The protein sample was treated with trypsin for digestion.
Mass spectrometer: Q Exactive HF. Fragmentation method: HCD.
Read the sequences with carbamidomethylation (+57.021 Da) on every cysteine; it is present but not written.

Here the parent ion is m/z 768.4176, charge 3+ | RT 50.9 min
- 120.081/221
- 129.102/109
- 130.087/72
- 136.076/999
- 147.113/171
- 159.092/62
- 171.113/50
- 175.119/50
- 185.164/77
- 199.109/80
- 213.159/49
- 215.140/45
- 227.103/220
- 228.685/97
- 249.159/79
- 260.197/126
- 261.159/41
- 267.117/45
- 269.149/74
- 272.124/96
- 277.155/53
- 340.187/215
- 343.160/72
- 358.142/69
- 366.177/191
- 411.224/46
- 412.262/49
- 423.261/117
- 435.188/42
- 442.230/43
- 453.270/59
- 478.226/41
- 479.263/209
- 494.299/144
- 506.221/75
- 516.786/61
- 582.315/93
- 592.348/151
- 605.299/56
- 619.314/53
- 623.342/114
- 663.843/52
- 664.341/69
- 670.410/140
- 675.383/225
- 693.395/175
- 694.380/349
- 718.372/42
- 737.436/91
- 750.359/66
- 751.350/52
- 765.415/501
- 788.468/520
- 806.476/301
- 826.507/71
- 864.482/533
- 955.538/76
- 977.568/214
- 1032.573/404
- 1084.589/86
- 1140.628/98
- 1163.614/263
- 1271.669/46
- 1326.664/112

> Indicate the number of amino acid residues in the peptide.
20 residues in total.

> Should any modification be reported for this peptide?
No, none.

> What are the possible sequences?
DIHIITLPEMYLVAAEAYLK
Confidence: firm, 99%

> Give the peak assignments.
147.113  y1
260.197  y2
423.261  y3
494.299  y4
623.342  y5
694.380  y6
765.415  y7
864.482  y8
977.568  y9
1140.628  y10
1271.669  y11
366.177  b3
479.263  b4
592.348  b5
693.395  b6
806.476  b7
1032.573  b9
516.786  b9^2
1163.614  b10
582.315  b10^2
1326.664  b11
663.843  b11^2
129.102  y1-18
130.087  y1-17
675.383  b6-18
788.468  b7-18
171.113  int. VA
185.164  int. LV-28
199.109  int. PE-28
213.159  int. LV
215.140  int. IT
227.103  int. PE
249.159  int. YL-28
272.124  int. AAE
277.155  int. YL
340.187  int. LPE
343.160  int. AAEA
358.142  int. PEM
435.188  int. AEAY
136.076  imm Y
664.341  b11^2 M+1

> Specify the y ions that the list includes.
y1, y2, y3, y4, y5, y6, y7, y8, y9, y10 and y11.

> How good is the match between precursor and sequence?
Referenced to the computed m/z of 768.4167, the error is +1.2 ppm.

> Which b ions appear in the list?
b3, b4, b5, b6, b7, b9, b10 and b11.

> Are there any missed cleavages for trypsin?
No, none.